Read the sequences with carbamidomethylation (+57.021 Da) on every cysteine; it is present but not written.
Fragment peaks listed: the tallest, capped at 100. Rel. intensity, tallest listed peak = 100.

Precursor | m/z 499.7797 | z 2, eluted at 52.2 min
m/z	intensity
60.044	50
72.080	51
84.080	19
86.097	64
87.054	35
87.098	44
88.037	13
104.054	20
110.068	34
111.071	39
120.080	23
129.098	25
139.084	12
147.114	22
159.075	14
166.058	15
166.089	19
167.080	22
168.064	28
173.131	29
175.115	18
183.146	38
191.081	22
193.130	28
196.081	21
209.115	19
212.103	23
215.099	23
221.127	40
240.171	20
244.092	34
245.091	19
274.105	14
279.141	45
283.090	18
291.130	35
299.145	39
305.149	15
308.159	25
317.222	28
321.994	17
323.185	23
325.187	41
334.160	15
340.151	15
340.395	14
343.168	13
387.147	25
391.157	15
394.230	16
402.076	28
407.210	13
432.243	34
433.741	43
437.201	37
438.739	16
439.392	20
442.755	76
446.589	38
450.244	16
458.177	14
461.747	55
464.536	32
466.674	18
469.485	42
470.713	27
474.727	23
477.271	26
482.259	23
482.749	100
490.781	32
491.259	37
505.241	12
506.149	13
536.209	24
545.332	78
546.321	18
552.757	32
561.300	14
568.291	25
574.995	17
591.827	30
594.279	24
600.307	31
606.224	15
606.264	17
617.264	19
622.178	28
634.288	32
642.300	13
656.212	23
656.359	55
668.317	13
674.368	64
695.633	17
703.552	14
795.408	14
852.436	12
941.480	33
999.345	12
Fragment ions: y(1) +K 147.114, y(3) +GL 317.222, y(4) +D 432.243, y(5) +L 545.332, y(6) +E 674.368, y(7) 2+ +I 394.230, y(8) 2+ +P 442.755, b(2) +NP 212.103, b(3) +I 325.187, b(8) 852.436, y(6)-H2O 656.359, b(3)-NH3 308.159, b(4)-NH3 437.201, a(1) 87.054, precursor-H2O 2+ 490.781, precursor-NH3 2+ 491.259, imm(K-NH3) 84.080, imm(L/I) 86.097
Sequences that fit:
* NPIELDGLK: very high
Modified residues: none
Elemental formula: C44H75N11O15
Monoisotopic mass: 997.5444 Da
Precursor mass error: +0.4 ppm
Matched intensity: 25%
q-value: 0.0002
From protein: Putative Xaa-Pro aminopeptidase P (L484_009039, W9RAY7)
Position in protein: 325-333
Measured neutral mass: 997.545 Da
Order taken from the database: G7-L8

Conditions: This sample is of Morus alba origin. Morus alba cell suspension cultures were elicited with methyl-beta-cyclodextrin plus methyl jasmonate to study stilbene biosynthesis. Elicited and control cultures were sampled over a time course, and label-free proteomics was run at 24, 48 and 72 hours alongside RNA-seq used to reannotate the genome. Digestion was done with trypsin. Spectra from 6550 iFunnel Q-TOF LC/MS, fragmentation method CID.